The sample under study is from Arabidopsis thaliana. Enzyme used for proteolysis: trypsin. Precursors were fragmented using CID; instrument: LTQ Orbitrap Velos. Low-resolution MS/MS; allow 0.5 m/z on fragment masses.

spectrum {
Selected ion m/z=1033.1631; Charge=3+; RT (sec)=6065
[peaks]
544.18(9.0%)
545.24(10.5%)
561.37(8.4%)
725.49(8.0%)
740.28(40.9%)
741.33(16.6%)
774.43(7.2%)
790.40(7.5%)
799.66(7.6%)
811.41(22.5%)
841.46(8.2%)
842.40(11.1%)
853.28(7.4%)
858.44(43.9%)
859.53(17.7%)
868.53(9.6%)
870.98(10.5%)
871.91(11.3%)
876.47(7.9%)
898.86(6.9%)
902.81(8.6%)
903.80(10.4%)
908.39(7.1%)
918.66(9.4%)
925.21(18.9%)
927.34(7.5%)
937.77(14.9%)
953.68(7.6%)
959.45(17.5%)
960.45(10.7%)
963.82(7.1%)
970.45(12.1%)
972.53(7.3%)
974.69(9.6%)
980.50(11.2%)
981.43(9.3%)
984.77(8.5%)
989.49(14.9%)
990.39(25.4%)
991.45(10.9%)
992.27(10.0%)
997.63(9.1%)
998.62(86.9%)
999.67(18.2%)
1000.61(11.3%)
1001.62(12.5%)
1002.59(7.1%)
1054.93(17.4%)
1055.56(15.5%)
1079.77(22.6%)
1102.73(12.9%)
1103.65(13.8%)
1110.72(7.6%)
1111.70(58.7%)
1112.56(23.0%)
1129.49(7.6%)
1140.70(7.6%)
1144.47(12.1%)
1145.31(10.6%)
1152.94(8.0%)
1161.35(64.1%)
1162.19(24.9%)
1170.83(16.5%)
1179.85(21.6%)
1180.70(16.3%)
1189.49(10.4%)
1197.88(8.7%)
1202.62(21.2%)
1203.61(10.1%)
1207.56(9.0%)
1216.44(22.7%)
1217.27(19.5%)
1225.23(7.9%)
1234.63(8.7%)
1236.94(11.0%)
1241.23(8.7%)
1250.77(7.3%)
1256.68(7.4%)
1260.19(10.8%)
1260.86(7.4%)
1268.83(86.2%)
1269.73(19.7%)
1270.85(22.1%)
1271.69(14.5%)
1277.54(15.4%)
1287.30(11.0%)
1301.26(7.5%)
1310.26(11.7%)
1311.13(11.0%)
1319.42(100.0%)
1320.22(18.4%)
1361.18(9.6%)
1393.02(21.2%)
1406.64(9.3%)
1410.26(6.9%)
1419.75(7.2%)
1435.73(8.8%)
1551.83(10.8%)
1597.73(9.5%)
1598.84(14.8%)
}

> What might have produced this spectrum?
GAANFTSQVIIM(+15.99)NHPGQIGNGYAPVLDC(+57.02)H
Match confidence: confident, 98%

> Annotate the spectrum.
544.18,y4
545.24,b6-NH3
740.28,y6
741.33,y6 M+1
811.41,y7
858.44,b9-H2O
859.53,b9-H2O M+1
876.47,b9
925.21,y17(2+)
972.53,b10-NH3
989.49,b10
998.62,y18(2+)
1054.93,y19(2+)
1102.73,b11 or y20-H2O(2+)
1111.70,y20(2+)
1144.47,b22(2+)
1161.35,y21(2+)
1179.85,b23(2+)
1202.62,y11
1203.61,y11 M+1
1225.23,y22(2+)
1268.83,y23(2+)
1319.42,y24(2+)
1393.02,y25(2+)
1597.73,y15 or b15

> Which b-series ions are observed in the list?
b9, b10, b22 and b23.